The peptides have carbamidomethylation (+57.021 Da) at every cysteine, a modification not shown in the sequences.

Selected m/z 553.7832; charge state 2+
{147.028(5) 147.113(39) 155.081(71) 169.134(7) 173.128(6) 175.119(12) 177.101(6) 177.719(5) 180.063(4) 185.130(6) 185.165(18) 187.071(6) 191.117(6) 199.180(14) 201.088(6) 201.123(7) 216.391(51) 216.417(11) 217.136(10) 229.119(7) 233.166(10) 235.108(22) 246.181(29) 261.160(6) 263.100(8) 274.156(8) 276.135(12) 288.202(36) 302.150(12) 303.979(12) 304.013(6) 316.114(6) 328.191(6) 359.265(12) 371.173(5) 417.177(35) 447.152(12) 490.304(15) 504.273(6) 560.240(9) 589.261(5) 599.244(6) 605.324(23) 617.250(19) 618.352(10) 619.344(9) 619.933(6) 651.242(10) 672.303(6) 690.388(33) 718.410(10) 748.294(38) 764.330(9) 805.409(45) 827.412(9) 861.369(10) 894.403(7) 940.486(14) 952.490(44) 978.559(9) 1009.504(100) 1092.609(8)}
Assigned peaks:
y1 147.113
y2 246.181
y3 359.265
y4 490.304
y5 619.344
y6 690.388
y7 805.409
y8 952.490
y9 1009.504
b2 155.081
b3 302.150
b4 417.177
b6 617.250
b7 748.294
b8 861.369
b6-18 599.244
a3 274.156
a6 589.261
int(DA) 187.071
int(AE) 201.088
int(FD-28) 235.108
int(FD) 263.100
int(DAE) 316.114
int(DAEM) 447.152
Call: PGFDAEMIVK
ID confidence: high, 99%
Not ruled out: nothing close
Modified residues: none | Monoisotopic mass: 1105.5478 Da | Mass error: +3.7 ppm | Bonds covered: 9 of 9 | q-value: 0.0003 | Protein match: Peptidyl-prolyl cis-trans isomerase FKBP9 (FKBP9, Q2KJC8) | Protein positions: 534-543 | Species: Bos taurus | Termini: one end was not made by the enzyme | Residues the ladder does not order: none

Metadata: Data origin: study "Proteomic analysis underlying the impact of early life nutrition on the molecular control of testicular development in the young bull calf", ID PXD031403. Source species: Bos taurus. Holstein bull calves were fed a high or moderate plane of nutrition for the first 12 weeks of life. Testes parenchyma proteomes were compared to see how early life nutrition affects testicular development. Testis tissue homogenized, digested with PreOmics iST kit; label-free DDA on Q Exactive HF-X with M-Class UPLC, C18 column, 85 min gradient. Sample conditions: material: testes parenchyma. Proteolysis: trypsin. Precursors were fragmented using HCD.